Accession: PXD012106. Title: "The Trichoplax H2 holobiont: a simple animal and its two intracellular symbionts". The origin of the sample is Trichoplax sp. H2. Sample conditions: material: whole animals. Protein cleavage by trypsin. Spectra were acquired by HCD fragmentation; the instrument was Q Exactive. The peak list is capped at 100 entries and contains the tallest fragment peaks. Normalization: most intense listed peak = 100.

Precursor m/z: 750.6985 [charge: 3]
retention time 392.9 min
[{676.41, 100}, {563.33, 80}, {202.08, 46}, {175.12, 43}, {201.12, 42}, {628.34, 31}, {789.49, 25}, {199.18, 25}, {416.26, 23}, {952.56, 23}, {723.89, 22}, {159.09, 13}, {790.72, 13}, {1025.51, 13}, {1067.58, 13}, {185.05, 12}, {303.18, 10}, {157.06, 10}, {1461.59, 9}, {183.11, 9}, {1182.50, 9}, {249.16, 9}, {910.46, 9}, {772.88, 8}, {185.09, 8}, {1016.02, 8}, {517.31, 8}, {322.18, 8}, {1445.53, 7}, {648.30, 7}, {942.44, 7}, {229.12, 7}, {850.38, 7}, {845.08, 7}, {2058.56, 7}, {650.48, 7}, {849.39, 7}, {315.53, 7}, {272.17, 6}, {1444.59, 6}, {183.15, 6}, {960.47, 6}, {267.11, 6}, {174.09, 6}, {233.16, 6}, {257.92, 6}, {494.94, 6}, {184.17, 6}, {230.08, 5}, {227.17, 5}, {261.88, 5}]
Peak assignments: 175.12 = y1 +R, 303.18 = y2 +Q, 416.26 = y3 +I, 563.33 = y4 +F, 676.41 = y5 +L, 789.49 = y6 +I, 952.56 = y7 +Y, 1067.58 = y8 +D, 723.89 = y11 2+ +HEI, 202.08 = b2 +SN, 1461.59 = b12, 185.05 = b2-NH3, 174.09 = a2, 199.18 = internal IL-CO, 201.12 = internal ID-CO, 227.17 = internal IL, 229.12 = internal ID, 267.11 = internal EH, 159.09 = imm W
Assignment: SNETWGEHEIDYILFIQR
Reliability: 0.99
Modifications: none | Molecular formula: C102H148N26O32 | Calculated mass: 2249.0753 Da | Bond coverage: 10 of 17 | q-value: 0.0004 | Protein: isopentenyl-diphosphate Delta-isomerase (TRIADDRAFT_22592, B3RQV5) | Position in protein: 141-158 | Order not fixed by the main ion series: S1-N2, E3-E7, H8-I10